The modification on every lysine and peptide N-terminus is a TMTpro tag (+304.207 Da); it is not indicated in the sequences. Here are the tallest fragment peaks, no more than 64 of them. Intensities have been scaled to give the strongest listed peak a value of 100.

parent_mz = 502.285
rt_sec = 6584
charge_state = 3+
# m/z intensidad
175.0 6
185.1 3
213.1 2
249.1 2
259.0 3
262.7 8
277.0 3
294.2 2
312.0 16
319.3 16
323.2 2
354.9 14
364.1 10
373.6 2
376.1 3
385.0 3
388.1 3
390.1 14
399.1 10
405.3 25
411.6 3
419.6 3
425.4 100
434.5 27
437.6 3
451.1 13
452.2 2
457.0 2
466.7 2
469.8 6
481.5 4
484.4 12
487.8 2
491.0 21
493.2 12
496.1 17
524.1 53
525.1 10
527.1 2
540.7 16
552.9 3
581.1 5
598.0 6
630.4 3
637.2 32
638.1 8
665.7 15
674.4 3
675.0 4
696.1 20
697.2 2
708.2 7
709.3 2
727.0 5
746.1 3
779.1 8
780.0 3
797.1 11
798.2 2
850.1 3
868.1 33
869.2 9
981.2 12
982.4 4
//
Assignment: EFDTALVLHR
Certainty: confident
Modifications: only the fixed ones
Elemental formula: C62[13C]7H110N16[15N]2O19
Bond coverage: 8 of 9
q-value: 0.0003
Residues whose order the peaks leave open: E1-F2
Annotated peaks: 425.4 -> b5-H2O++ or y3 | 524.1 -> y4 | 868.1 -> b5 | 637.2 -> y5 | 434.5 -> b5++ | 405.3 -> y7++ | 491.0 -> b6++ | 696.1 -> b3 | 496.1 -> precursor-H2O+++ | 540.7 -> b7++ | 312.0 -> y2 | 319.3 -> y5++ | 665.7 -> b9++ | 354.9 -> y6++ | 981.2 -> b6 | 797.1 -> b4 | 399.1 -> b4++ | 525.1 -> y4 13C | 869.2 -> b5 13C | 779.1 -> b4-H2O | 638.1 -> y5 13C | 708.2 -> y6 | 175.0 -> y1 | 581.1 -> b2 | 982.4 -> b6 13C | 780.0 -> b4-H2O 13C | 709.3 -> y6 13C | 697.2 -> b3 13C | 798.2 -> b4 13C

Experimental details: Sample from Bacillus phage SPO1. The study asks which proteins in Bacillus phage SPO1-infected cell lysate bind the bacterial immune signal 3′3′-cGAMP, as part of discovering the anti-CBASS protein Acb4. Lysates were incubated with buffer, 3′3′-cGAMP or 3′3′-cGG, heated across a temperature gradient, and the soluble proteins were compared by TMT-multiplexed proteome integral solubility alteration (PISA) proteomics. Sample conditions: material: phage-infected cell lysate; extract: soluble protein after heat treatment (PISA); multiplexed conditions: buffer control, 3′3′-cGAMP 200 µM, 3′3′-cGG 200 µM; heat gradient 48–58 °C. The proteins underwent trypsin digestion. Recorded with CID fragmentation (instrument: Orbitrap Eclipse). Fragment tolerance: 0.5 m/z.